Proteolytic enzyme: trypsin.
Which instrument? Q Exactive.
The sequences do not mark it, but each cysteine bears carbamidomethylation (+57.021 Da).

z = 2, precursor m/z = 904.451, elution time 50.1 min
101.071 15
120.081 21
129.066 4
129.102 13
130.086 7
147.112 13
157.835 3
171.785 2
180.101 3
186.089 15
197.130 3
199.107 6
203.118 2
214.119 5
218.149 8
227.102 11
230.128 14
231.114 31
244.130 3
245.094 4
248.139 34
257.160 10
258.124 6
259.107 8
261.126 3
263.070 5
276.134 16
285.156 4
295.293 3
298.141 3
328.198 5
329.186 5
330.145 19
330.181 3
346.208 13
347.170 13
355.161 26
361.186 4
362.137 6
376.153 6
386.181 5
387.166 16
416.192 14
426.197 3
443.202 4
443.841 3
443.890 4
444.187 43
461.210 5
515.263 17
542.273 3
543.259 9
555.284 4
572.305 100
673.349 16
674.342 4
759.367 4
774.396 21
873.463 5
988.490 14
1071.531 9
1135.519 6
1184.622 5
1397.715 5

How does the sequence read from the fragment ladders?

The precursor at m/z 904.451 with charge 2+ has a neutral mass of 1806.887 Da.

y ions: C-terminus first, starting mass water plus a proton (19.018):
y1 147.112: +128.094 = K
y2 218.149: +71.037 = A
y3 346.208: +128.059 = Q
y5 572.305: +226.097 = a gap that may be E + P (this step gives no order)
y6 673.349: +101.044 = T
y7 774.396: +101.047 = T
y8 873.463: +99.067 = V
y9 988.490: +115.027 = D
y10 1135.519: +147.029 = M(+15.99)
MH+ minus the last y ion: 672.38 = unidentified residues

b ladder, read from the N-terminal end, beginning with a proton (1.007):
b2 276.134: +275.127 = a gap that may be F + Q, or K + M(+15.99) (this step gives no order)
b3 347.170: +71.036 = A
b 461.210: +114.040 = perhaps N, or G + G

Between the cleavages of b 461.210 and y 1135.519, by the precursor mass: 212.17 = unidentified residues

Putting the steps together: {275.127}A{114.040}{212.17}M[+15.9949]DVTT{226.097}QAK. This is not a full sequence.

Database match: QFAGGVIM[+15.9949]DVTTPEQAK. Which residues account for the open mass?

Gap 275.127 -> QF (275.127)
Gap 114.040 -> GG (114.043)
Gap 212.17 -> VI (212.152)
Gap 226.097 -> PE (226.095)
The peptide's calculated mass is 1806.882 Da.

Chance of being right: 99%
Identified fragments: 101.071 -> a1, 120.081 -> F immonium, 129.066 -> int AG, 129.102 -> y1-H2O, 130.086 -> y1-NH3, 147.112 -> y1, 199.107 -> int TP, 214.119 -> int GGV, 218.149 -> y2, 227.102 -> int PE, 248.139 -> a2, 258.124 -> b2-H2O, 259.107 -> b2-NH3, 261.126 -> int IM[+15.9949], 263.070 -> int M[+15.9949]D, 276.134 -> b2, 285.156 -> int AGGV, 328.198 -> y3-H2O, 330.145 -> b3-NH3, 346.208 -> y3, 347.170 -> b3, 355.161 -> int PEQ, 362.137 -> int M[+15.9949]DV, 376.153 -> int IM[+15.9949]D, 386.181 -> b4-H2O, 387.166 -> b4-NH3, 426.197 -> int PEQA, 443.202 -> b5-H2O, 444.187 -> b5-NH3, 461.210 -> b5, 542.273 -> b6-H2O, 543.259 -> b6-NH3, 572.305 -> y5, 673.349 -> y6, 674.342 -> y12²⁺, 774.396 -> y7, 873.463 -> y8, 988.490 -> y9, 1071.531 -> y10-CH4SO, 1135.519 -> y10, 1397.715 -> y14-CH4SO